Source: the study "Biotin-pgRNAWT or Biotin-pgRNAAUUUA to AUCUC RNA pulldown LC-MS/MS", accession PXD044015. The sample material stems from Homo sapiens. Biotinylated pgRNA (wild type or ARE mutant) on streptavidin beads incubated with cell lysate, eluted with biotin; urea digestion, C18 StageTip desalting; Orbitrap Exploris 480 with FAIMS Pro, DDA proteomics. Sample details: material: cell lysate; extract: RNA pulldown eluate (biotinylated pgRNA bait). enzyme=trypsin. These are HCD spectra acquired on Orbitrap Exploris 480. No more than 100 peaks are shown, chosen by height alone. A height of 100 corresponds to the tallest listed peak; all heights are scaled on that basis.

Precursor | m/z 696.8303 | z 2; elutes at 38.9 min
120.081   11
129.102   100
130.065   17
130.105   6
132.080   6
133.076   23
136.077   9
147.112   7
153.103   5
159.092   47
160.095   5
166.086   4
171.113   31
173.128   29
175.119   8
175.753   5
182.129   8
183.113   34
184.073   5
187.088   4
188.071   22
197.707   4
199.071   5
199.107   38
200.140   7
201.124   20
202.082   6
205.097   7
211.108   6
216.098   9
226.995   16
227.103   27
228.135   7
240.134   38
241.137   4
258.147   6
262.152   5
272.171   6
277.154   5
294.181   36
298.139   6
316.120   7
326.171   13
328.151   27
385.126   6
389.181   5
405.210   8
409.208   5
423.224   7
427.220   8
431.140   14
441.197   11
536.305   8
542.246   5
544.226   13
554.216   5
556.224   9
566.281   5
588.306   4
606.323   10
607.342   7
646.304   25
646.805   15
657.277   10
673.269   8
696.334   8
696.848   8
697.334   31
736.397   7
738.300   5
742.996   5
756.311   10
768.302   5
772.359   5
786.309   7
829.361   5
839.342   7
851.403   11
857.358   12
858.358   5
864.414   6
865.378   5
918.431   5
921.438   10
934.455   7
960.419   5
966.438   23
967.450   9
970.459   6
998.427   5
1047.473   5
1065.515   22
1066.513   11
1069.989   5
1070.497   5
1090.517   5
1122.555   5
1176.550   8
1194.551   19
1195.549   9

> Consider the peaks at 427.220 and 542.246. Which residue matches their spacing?
Subtraction gives 115.026, which matches the residue mass of aspartate (D) (115.027).

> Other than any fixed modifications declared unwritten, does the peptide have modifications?
None to report.

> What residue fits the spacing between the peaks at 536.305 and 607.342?
The gap amounts to 71.037; the matching residue is alanine (A) at residue mass 71.037.

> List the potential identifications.
1) TPEVDDEALEKF (confidence 99%)

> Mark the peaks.
120.08 → imm(F)
166.09 → y1
171.11 → a2
199.11 → b2
277.15 → y2-NH3
294.18 → y2
326.17 → int. PEV
328.15 → b3
405.21 → y3-H2O
409.21 → b4-H2O
423.22 → y3
427.22 → b4
431.14 → int. DDEA
441.20 → int. PEVD
536.31 → y4
542.25 → b5
556.22 → int. PEVDD
607.34 → y5
646.30 → y11²⁺
646.81 → y11²⁺ iso1
657.28 → b6
736.40 → y6
768.30 → b7-H2O
786.31 → b7
829.36 → a8
839.34 → b8-H2O
851.40 → y7
857.36 → b8
858.36 → b8 iso1
966.44 → y8
1065.52 → y9
1066.51 → y9 iso1
1176.55 → y10-H2O
1194.55 → y10
1195.55 → y10 iso1

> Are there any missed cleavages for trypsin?
No cut occurred after K11, so the count is 1.

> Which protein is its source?
Beta-lactoglobulin (LGB, P02754, Bos taurus), residues 141 to 152.

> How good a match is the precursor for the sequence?
The computed m/z is 696.8301; the error is therefore +0.3 ppm.

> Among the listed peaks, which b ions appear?
b2, b3, b4, b5, b6, b7 and b8.